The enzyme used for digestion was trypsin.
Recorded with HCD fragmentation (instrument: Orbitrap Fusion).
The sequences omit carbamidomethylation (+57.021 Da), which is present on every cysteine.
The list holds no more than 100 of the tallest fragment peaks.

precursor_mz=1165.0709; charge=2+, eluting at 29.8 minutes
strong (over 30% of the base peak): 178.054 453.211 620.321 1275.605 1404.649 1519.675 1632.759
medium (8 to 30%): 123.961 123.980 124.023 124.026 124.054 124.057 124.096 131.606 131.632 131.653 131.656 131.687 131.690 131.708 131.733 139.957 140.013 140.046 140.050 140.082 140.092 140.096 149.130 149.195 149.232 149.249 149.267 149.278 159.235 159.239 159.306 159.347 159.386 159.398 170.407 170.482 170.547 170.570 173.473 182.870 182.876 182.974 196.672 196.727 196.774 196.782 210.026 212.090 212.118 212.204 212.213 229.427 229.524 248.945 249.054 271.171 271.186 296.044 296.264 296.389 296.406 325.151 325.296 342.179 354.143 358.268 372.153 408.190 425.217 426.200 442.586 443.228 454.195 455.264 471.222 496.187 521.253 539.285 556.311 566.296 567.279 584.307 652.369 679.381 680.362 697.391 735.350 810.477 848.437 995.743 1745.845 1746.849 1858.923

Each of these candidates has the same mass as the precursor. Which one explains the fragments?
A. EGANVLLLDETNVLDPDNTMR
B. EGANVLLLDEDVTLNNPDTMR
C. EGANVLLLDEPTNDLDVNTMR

Option C. b and y ions matched: 12 for A, 11 for B and 15 for C.

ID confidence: confident
Assigned peaks:
342.18 int. GANV
354.14 b4-H2O
372.15 b4
443.23 a5
453.21 b5-H2O
454.20 b5-NH3
471.22 b5
521.25 y4
556.31 a6
566.30 b6-H2O
567.28 b6-NH3
584.31 b6
620.32 y5
679.38 b7-H2O
680.36 b7-NH3
697.39 b7
735.35 y6
810.48 b8
848.44 y7
1275.61 y11
1404.65 y12
1519.68 y13
1632.76 y14
1745.85 y15
1746.85 y15 isotope
1858.92 y16